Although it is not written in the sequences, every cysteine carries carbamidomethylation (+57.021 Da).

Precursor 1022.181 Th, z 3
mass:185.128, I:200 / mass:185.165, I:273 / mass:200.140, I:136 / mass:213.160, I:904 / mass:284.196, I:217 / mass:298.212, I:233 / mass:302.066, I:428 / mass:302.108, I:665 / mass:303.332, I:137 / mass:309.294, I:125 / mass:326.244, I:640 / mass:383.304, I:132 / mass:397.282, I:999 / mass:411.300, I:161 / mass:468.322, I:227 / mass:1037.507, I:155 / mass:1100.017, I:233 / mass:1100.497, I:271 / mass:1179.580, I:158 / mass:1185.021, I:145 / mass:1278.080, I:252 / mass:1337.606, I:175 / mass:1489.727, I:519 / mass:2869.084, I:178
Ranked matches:
1) IVLAIADGLGSCPITM[Oxidation]VLDDDDDNFLKK - uncertain
Observed mass: 3063.521 Da
Interpreted peaks:
397.28 b4
213.16 b2
326.24 b3
185.17 a2
1278.08 y23++
298.21 LAI internal
1100.02 y19++
284.20 VLA internal
185.13 LA internal
1337.61 y11

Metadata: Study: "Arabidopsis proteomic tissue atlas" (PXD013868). Source species: Arabidopsis thaliana. Sample details: strain: Columbia-0; genotype: wild type. The peptides result from digestion with trypsin. Spectra were recorded on Q Exactive HF using HCD fragmentation.